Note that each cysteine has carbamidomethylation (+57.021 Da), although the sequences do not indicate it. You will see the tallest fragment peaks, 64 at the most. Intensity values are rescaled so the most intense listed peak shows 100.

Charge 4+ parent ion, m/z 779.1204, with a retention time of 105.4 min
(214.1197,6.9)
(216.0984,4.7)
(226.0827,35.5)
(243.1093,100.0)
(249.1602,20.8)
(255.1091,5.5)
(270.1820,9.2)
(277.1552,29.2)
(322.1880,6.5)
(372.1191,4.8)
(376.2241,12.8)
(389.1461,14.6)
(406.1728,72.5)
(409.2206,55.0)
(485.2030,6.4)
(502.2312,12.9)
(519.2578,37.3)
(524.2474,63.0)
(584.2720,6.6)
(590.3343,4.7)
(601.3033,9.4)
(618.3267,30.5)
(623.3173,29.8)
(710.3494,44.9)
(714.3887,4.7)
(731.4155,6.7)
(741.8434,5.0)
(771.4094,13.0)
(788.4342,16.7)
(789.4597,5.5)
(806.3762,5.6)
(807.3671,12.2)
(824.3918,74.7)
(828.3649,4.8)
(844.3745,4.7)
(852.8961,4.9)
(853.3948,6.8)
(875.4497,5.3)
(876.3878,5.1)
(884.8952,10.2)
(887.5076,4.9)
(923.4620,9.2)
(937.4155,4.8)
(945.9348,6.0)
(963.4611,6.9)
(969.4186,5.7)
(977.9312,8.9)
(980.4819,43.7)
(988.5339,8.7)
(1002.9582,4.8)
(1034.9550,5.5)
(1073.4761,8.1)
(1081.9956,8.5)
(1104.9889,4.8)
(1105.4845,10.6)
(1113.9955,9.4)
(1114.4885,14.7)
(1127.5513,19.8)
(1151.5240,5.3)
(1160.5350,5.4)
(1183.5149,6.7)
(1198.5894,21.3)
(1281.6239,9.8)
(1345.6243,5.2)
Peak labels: 322.1880 (y2 +FR), 409.2206 (y3 +S), 524.2474 (y4 +D), 623.3173 (y5 +V), 710.3494 (y6 +S), 824.3918 (y7 +N), 923.4620 (y8 +V), 980.4819 (y9 +G), 1127.5513 (y10 +F), 1198.5894 (y11 +A), 1345.6243 (y12 +M[Oxidation]), 741.8434 (y13++ +H), 884.8952 (y16++ +NGD), 977.9312 (y17++ +W), 1034.9550 (y18++ +N), 1113.9955 (y20++ +GT), 243.1093 (b2 +NQ), 406.1728 (b3 +Y), 519.2578 (b4 +L), 618.3267 (b5 +V), 731.4155 (b6 +L), 788.4342 (b7 +G), 887.5076 (b8 +V), 806.3762 (y7-H2O), 807.3671 (y7-NH3), 963.4611 (y9-NH3), 1281.6239 (y12-CH4SO), 852.8961 (y16-CH4SO++), 945.9348 (y17-CH4SO++), 969.4186 (y17-NH3++), 1002.9582 (y18-CH4SO++), 1081.9956 (y20-CH4SO++), 1104.9889 (y20-H2O++), 1105.4845 (y20-NH3++), 1183.5149 (y22-NH3++), 226.0827 (b2-NH3), 389.1461 (b3-NH3), 502.2312 (b4-NH3), 601.3033 (b5-NH3), 714.3887 (b6-NH3), 771.4094 (b7-NH3), 590.3343 (a5), 214.1197 (internal VN), 216.0984 (internal TN), 249.1602 (internal YL-CO), 270.1820 (internal VLG), 277.1552 (internal YL), 376.2241 (internal YLV), 853.3948 (y16-CH4SO++ iso1), 1114.4885 (y20++ iso1)
Rank 1: NQYLVLGVGTNWNGDHM[Oxidation]AFGVNSVDSFR
Posterior probability: 99%
PTMs: oxidation on M17
Calculated mass: 3112.4461 Da
Error: +2.0 ppm
Explained intensity: 92%
Cleavages seen: 22 of 27
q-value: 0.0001

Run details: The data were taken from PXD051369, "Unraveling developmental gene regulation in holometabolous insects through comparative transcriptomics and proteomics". Sample from Bombyx mori. Digestion was done with trypsin. Instrument: Orbitrap Exploris 480 (fragmentation by HCD).